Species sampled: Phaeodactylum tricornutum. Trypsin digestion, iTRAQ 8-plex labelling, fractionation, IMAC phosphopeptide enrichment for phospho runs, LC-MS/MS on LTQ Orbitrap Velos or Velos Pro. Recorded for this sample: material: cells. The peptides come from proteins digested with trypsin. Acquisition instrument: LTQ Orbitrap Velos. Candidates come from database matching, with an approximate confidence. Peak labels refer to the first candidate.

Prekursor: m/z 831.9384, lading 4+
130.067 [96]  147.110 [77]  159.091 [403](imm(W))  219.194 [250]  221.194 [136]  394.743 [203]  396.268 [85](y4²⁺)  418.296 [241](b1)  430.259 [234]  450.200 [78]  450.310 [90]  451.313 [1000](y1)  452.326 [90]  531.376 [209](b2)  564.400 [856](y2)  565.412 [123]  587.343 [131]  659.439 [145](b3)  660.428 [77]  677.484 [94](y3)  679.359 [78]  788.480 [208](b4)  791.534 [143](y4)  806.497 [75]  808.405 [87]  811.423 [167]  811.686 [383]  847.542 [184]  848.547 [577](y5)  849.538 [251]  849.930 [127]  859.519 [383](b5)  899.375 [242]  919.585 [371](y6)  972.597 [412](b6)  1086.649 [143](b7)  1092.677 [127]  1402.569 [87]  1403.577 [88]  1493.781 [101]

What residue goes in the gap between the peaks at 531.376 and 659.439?
They sit 128.063 apart, and that matches glutamine (Q) (residue mass 128.059).

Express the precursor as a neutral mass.
3323.724 Da; that is (m/z − 1.00728) times 4.

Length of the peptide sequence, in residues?
25 amino acid residues.

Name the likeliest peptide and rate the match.
[+304.2054]-LLQEALNSNDETTVDSANWAGNLIK[+304.2054], probability 0.99

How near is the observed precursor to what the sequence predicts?
The calculated m/z comes out at 831.9437, for an error of -6.4 ppm.

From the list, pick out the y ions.
y1, y2, y3, y4, y5 and y6.

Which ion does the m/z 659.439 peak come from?
What appears at m/z 659.439 is b3, namely the first 3 residues (LLQ), charge 1+.

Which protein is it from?
Importin subunit beta-1/Transportin-1-like TPR repeats domain-containing protein (PTTT1_LOCUS23740, A0A8J9SWF3), residues 198 to 222.